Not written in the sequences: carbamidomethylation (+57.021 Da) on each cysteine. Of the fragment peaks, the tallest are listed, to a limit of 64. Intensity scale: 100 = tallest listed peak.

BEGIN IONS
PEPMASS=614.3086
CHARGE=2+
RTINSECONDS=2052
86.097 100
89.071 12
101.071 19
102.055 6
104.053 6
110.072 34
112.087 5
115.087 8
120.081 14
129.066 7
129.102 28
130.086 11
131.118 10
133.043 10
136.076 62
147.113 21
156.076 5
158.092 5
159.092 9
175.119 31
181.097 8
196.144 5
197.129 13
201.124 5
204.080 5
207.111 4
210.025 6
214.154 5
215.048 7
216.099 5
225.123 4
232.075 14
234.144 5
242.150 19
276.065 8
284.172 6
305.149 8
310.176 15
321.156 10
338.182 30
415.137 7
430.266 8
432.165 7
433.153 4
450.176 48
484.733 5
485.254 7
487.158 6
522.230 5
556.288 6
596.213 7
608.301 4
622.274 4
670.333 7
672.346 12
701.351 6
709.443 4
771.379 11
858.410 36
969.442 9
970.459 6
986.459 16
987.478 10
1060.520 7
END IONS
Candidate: GALQSTNAFYR
Est. probability: 0.99
PTMs: none; Formula: C54H82N16O17; Theoretical neutral mass: 1226.6044 Da; Share of listed intensity explained: 48%; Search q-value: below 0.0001
Annotated peaks: [(175.119, "y(1)"), (338.182, "y(2)"), (485.254, "y(3)"), (556.288, "y(4)"), (670.333, "y(5)"), (771.379, "y(6)"), (858.410, "y(7)"), (129.066, "b(2)"), (242.150, "b(3)"), (158.092, "y(1)-NH3"), (321.156, "y(2)-NH3"), (969.442, "y(8)-NH3"), (484.733, "y(8)-H2O^2"), (101.071, "a(2)"), (214.154, "a(3)"), (216.099, "int. QS"), (86.097, "immonium L/I"), (112.087, "immonium R-NH3"), (120.081, "immonium F"), (136.076, "immonium Y")]

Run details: The sample originates from Ovis aries. Sample conditions: strain: hair sheep. enzyme=trypsin. Run on Q Exactive Plus.